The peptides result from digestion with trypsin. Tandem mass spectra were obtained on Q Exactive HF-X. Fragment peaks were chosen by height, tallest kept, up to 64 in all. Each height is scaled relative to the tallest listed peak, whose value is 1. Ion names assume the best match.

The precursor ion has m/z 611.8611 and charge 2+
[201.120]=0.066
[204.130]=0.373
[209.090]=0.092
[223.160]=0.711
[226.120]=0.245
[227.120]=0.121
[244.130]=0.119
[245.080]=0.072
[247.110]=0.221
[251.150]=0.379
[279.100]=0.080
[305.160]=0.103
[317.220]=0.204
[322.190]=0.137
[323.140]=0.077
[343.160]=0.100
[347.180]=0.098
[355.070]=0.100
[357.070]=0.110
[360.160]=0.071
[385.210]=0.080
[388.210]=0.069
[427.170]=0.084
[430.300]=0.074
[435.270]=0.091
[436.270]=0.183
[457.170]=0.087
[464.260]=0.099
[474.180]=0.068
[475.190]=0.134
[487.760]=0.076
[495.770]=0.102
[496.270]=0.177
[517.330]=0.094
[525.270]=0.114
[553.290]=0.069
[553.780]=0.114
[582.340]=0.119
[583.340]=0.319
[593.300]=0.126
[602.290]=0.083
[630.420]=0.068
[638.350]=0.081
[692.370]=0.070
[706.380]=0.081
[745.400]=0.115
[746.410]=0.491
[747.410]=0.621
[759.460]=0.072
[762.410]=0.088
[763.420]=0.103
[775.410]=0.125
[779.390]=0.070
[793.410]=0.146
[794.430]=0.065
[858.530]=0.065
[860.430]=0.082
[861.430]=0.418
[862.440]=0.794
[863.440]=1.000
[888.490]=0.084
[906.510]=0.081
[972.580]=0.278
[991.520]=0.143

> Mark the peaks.
317.220,y3
430.300,y4
517.330,y5
630.420,y6
759.460,y7
858.530,y8
972.580,y9
251.150,b2
464.260,b4
593.300,b5
706.380,b6
793.410,b7
906.510,b8
347.180,b3-H2O
775.410,b7-H2O
388.210,b7-H2O++
888.490,b8-H2O

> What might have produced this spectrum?
- HINVELSLLGK 99%

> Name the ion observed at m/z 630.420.
The peak at m/z 630.420 is assigned to y6, which represents the last 6 residues (LSLLGK), charge 1+.

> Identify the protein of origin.
Large ribosomal subunit protein uL6 (Rpl9, P17077), residues 40 to 50 (not unique: other genes encoding it, 6).